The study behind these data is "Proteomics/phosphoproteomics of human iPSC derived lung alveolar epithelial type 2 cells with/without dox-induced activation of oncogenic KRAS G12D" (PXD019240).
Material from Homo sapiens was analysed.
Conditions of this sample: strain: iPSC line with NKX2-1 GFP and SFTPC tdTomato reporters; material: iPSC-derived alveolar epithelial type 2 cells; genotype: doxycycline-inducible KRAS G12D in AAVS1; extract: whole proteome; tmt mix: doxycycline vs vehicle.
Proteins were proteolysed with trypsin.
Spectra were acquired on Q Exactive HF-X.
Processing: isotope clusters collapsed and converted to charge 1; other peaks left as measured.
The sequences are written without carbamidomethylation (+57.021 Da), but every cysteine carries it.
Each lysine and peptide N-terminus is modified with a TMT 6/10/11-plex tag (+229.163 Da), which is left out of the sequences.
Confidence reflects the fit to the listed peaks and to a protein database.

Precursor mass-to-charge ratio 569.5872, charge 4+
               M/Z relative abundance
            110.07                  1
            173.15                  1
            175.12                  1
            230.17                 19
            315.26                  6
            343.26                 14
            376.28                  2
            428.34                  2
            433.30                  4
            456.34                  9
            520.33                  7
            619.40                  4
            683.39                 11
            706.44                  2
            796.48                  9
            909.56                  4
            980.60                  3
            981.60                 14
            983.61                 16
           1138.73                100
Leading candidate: YIIHKYPSLELERR
Posterior probability: 60%
Precursor neutral mass: 2274.320 Da
Fragment ions: y1 175.12; b3 619.40; Imm-H 110.07; cleaved tag 230.17